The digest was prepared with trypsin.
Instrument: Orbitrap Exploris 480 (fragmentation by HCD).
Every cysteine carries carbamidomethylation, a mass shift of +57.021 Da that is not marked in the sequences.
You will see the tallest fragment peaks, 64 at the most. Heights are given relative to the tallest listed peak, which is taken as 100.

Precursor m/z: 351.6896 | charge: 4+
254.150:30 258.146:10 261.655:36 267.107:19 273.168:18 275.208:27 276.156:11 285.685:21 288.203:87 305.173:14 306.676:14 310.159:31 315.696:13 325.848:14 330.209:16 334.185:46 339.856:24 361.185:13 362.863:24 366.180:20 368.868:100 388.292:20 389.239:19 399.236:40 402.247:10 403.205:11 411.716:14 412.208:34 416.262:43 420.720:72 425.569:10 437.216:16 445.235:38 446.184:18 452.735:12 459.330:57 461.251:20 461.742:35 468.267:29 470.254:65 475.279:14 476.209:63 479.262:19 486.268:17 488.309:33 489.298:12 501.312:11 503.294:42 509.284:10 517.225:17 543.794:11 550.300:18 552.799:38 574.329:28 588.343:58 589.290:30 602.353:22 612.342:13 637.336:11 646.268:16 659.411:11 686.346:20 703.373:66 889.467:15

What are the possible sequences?
EGISKDDAEALKK
Estimated confidence: 0.99

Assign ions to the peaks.
y_2 +KK at 275.208 | y_3 +L at 388.292 | y_4 +A at 459.330 | y_6 +AE at 659.411 | y_6^2 at 330.209 | y_8 +DD at 889.467 | y_8^2 at 445.235 | y_9^2 +K at 509.284 | y_9^3 at 339.856 | y_10^2 +S at 552.799 | y_10^3 at 368.868 | y_11^4 +I at 305.173 | y_12^3 +G at 425.569 | b_5^2 at 258.146 | y_5-H2O^2 at 285.685 | y_10-H2O^2 at 543.794
Probably mixed in: LVHEASQLR (3+, m/z 351.53): y_2 at 288.203 | y_3 at 416.262 | b_4 at 479.262 | y_4 at 503.294 | b_5 at 550.300 | y_5 at 574.329 | y_6 at 703.373